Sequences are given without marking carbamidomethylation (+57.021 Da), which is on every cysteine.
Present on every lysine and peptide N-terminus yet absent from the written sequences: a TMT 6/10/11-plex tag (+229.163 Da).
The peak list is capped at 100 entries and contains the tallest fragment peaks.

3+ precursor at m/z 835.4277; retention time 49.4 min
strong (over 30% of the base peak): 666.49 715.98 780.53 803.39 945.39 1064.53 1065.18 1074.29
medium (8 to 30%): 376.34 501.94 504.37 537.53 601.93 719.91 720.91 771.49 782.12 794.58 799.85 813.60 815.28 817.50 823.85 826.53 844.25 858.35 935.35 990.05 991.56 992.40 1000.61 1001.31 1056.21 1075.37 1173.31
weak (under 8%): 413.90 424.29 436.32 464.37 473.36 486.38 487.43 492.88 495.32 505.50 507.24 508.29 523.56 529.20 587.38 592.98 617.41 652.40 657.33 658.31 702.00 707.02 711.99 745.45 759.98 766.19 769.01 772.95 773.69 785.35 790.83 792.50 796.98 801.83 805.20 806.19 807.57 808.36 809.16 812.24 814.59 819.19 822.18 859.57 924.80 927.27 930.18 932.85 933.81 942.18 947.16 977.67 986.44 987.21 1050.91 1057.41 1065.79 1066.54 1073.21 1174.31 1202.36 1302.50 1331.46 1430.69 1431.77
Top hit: GHAYSVTGAEEVESN(-17.03)GSLQK [fair, 70%]
Precursor neutral mass: 2503.261 Da
Labelled peaks:
ion	m/z
y1	376.34
b3	495.32
b8^2	501.94
y2	504.37
y2 iso1	505.50
b9^2 or y8^2	537.53
b10^2	601.93
y3	617.41
b4	658.31
b11^2	666.49
b12^2	715.98
b13-18^2 or y13-18^2	771.49
y13^2 or b13^2	780.53
b14^2	823.85
b6	844.25
y6	858.35
b17-18^2	935.35
y7 or b7	945.39
b18-17^2 or b18-18^2	992.40
b18^2	1001.31
b19^2	1064.53
y8	1074.29
y8 iso1	1075.37
y9	1173.31
y9 iso1	1174.31
b10	1202.36
y10	1302.50
b11	1331.46
b12	1430.69

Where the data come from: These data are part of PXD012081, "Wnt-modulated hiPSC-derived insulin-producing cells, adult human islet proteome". The sample comes from Homo sapiens. Sample conditions: run type: fraction series; material: hiPSC-derived pancreatic endocrine cells and adult pancreatic islets (mixed in TMT pool); extract: basic pH reversed-phase peptide fraction. Cleaved with trypsin. Data were collected with CID fragmentation on Orbitrap Fusion. Expect fragment mass errors of up to 0.5 m/z.